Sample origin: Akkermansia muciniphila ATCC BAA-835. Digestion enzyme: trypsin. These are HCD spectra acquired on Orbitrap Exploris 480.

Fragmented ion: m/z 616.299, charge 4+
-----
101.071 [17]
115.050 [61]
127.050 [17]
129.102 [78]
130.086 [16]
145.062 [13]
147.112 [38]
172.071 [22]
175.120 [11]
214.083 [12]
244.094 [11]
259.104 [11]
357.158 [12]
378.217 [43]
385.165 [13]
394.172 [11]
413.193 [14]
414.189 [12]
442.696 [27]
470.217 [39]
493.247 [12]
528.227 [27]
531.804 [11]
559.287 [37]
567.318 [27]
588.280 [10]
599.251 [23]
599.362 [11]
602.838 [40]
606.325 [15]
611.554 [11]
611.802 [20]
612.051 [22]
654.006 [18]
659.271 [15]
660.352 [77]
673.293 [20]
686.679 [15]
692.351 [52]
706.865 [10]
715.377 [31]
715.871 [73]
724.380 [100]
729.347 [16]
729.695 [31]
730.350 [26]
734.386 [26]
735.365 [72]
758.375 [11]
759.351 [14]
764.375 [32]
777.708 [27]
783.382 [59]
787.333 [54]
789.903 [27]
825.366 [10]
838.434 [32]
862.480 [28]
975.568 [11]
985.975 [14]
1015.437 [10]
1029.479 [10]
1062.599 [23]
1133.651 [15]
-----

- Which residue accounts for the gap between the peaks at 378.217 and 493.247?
  The peaks are 115.030 apart, matching aspartate (D) with residue mass 115.027.

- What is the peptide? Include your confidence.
  * GGGSEDRQPMQDAASLKQLDCKK	0.99

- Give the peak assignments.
  imm Q: 101.071
b2: 115.050
int GS-18: 127.050
y1-18: 129.102
y1-17: 130.086
int GS: 145.062
y1: 147.112
b3: 172.071
int QD: 244.094
b4: 259.104
int QPM: 357.158
y3: 378.217
b8-18(2+): 385.165
b8(2+): 394.172
b9(2+): 442.696
y4: 493.247
y9(2+): 531.804
y15(3+): 559.287
y10(2+): 567.318
y11(2+): 602.838
y5: 606.325
precursor-18(4+): 611.802
precursor-17(4+): 612.051
y17(3+): 654.006
b7: 659.271
y12(2+): 660.352
y18(3+): 692.351
y13-18(2+): 715.377
y13-17(2+): 715.871
y13(2+): 724.380
y6: 734.386
y19(3+): 735.365
y20(3+): 764.375
y21(3+): 783.382
b8: 787.333
y14(2+): 789.903
y15(2+): 838.434
y7: 862.480
y8: 975.568
b10: 1015.437
y9: 1062.599

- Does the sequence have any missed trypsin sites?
  The chain stayed uncut after R7, K17 and K22, which makes 3.

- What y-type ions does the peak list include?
  y1, y3, y4, y5, y6, y7, y8, y9, y10, y11, y12, y13, y14, y15, y17, y18, y19, y20 and y21.